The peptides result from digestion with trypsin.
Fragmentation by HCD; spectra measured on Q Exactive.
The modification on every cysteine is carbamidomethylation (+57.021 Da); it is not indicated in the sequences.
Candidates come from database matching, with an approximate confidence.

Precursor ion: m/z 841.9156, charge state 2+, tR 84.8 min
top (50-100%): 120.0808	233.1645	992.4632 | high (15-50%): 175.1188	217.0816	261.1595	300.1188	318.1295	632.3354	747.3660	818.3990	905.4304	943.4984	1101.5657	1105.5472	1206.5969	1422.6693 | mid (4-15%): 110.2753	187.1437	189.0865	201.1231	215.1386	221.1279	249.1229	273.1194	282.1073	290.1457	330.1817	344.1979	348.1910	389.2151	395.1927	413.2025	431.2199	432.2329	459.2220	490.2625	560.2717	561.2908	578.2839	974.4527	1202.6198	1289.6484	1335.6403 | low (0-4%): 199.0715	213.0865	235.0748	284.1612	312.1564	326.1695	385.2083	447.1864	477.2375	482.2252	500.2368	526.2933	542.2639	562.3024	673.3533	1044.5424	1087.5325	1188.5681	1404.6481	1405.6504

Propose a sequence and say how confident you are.
FLSETLSSADAATVDR
ID confidence: high

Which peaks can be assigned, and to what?
y10+ at 992.4632, immonium F at 120.0808, a2+ at 233.1645, y9+ at 905.4304, y6+ at 632.3354, y11+ at 1105.5472, y1+ at 175.1188, b2+ at 261.1595, y12+ at 1206.5969, y14+ at 1422.6693, y7+ at 747.3660, internal-SET-H2O at 300.1188, y8+ at 818.3990, internal-SET at 318.1295, internal-SE at 217.0816, b3-H2O+ at 330.1817, b3+ at 348.1910, y4+ at 490.2625, y13+ at 1335.6403, b5-H2O+ at 560.2717, y2+ at 290.1457, internal-LS at 201.1231, y10-H2O+ at 974.4527, y3+ at 389.2151, internal-TL-CO at 187.1437, internal-SE-CO at 189.0865, b5+ at 578.2839, internal-TL at 215.1386, b4-H2O+ at 459.2220, y2-NH3+ at 273.1194, b4+ at 477.2375, internal-SE-H2O at 199.0715, y14-NH3+ at 1405.6504, y14-H2O+ at 1404.6481, y11-H2O+ at 1087.5325, b6-H2O+ at 673.3533
Looks chimeric with: TFM(+15.99)STGTPVSVEAWR [z=2] - b2+ at 249.1229, y3+ at 432.2329, y8+ at 943.4984, y9+ at 1044.5424, y10+ at 1101.5657, y11+ at 1202.6198, y12+ at 1289.6484